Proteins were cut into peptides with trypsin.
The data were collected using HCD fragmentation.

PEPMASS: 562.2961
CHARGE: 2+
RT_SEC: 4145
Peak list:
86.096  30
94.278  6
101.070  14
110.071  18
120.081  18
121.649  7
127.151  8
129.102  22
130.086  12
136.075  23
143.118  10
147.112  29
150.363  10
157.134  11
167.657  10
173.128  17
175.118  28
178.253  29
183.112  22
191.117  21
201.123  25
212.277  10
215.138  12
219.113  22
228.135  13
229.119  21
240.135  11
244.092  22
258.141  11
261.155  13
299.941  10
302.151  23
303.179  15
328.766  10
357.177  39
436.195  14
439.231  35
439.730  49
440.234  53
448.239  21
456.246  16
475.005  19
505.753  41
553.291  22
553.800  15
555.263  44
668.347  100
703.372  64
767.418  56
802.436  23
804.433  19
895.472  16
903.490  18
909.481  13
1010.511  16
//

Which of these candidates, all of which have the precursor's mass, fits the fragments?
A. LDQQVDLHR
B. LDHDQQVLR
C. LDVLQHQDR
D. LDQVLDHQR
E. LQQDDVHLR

Answer D: LDQVLDHQR.

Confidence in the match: firm, 99%
Peak labels: [(86.10, "imm. L/I"), (101.07, "imm. Q"), (110.07, "imm. H"), (175.12, "y1"), (201.12, "a2"), (228.14, "QV internal"), (229.12, "b2"), (244.09, "DQ internal"), (303.18, "y2"), (357.18, "b3"), (439.23, "y7-H2O++"), (439.73, "y7-NH3++"), (440.23, "y3"), (448.24, "y7++"), (456.25, "b4"), (505.75, "y8++"), (553.29, "precursor-H2O++"), (555.26, "y4"), (668.35, "y5"), (767.42, "y6"), (895.47, "y7"), (1010.51, "y8")]